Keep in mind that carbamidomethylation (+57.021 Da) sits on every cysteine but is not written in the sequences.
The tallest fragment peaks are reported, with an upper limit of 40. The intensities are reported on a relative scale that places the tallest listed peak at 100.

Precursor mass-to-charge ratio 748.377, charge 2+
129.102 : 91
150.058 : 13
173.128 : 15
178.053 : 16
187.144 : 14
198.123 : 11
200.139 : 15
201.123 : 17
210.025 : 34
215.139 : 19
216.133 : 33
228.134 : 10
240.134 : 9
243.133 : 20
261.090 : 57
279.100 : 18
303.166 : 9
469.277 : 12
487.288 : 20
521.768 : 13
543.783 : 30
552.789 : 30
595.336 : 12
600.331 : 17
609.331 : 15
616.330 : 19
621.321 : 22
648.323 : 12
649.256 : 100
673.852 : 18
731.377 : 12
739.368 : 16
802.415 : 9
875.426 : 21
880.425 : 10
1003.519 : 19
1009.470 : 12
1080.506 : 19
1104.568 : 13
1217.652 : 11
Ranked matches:
1) LSSKAEMQKTIEM | almost certain, 99%
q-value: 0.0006 | Protein's organism: Homo sapiens | Precursor neutral mass: 1494.739 Da | Specificity: one end was not made by the enzyme
Ions assigned: 261.090 y2-H2O | 216.133 int(SK) | 543.783 b10-H2O²⁺ | 552.789 b10²⁺ | 621.321 y5 | 875.426 b8 | 487.288 b5 | 243.133 int(IE) | 215.139 int(TI) | 1080.506 y9 | 1003.519 b9 | 616.330 b6 | 673.852 b12²⁺ | 279.100 y2 | 201.123 b2 | 600.331 b11-H2O²⁺ | 739.368 parent-H2O²⁺ | 173.128 a2 | 200.139 int(KA) | 609.331 b11²⁺ | 187.144 int(TI-CO) | 150.058 y1 | 1104.568 b10 | 731.377 y6-H2O | 469.277 b5-H2O | 1009.470 y8 | 648.323 y11²⁺ | 1217.652 b11 | 198.123 int(SK-H2O) | 880.425 y7 | 303.166 int(SSK)

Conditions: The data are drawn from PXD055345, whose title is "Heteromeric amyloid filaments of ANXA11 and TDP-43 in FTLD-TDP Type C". Origin (species): Homo sapiens. The sample: material: prefrontal cortex, sarkosyl-insoluble filament extract; clinical group: FTLD-TDP type C; extract: sarkosyl-insoluble, chymotrypsin digest; fraction: 2. Proteins were cut into peptides with chymotrypsin. Run on Q Exactive Plus, fragmented with HCD.